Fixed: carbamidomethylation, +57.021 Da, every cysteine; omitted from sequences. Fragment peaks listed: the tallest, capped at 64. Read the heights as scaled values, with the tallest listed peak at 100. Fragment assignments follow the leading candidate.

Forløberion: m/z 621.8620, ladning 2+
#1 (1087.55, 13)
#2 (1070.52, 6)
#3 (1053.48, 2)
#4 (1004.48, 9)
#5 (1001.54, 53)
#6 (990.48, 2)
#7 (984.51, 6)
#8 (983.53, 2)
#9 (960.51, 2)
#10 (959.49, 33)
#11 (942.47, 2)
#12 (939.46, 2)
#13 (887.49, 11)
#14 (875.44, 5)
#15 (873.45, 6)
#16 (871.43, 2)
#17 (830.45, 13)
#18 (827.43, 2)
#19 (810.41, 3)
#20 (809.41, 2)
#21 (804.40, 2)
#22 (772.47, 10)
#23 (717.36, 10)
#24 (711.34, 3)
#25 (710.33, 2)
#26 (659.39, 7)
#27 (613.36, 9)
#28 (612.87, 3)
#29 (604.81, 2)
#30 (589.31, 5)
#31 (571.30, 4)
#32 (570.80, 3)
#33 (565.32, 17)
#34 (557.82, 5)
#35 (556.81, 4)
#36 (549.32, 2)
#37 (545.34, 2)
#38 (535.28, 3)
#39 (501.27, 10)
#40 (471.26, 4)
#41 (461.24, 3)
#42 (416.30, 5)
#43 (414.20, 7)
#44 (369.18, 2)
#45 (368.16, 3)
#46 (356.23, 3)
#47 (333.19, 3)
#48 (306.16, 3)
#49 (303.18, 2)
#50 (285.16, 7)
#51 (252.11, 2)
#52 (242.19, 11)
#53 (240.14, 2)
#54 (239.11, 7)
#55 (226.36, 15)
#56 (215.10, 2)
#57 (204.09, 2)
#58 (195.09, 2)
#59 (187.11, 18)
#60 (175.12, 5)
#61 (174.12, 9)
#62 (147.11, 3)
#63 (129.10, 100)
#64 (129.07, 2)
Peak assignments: 147.11 y1 +K, 416.30 y3 +LR, 545.34 y4 +E, 659.39 y5 +N, 772.47 y6 +L, 887.49 y7 +D, 1001.54 y8 +N, 501.27 y8^2, 565.32 y9^2 +K, 242.19 b2 +LK, 356.23 b3 +N, 471.26 b4 +D, 827.43 b7 +LNE, 129.10 y1-H2O, 983.53 y8-H2O, 984.51 y8-NH3, 556.81 y9-NH3^2, 810.41 b7-NH3
Leading candidate: LKNDLNELRK
P(correct): 0.99
Matched intensity: 50%
Bonds covered: 8 of 9
Species: Homo sapiens
Measured neutral mass: 1241.709 Da

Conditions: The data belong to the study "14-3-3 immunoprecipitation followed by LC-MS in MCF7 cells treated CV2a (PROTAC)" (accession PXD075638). Taxonomy: Homo sapiens. Conditions of this sample: strain: MCF7; material: cells; extract: pan-14-3-3 immunoprecipitation. The digesting enzyme was trypsin. Instrument: Orbitrap Exploris 480; fragmentation: HCD.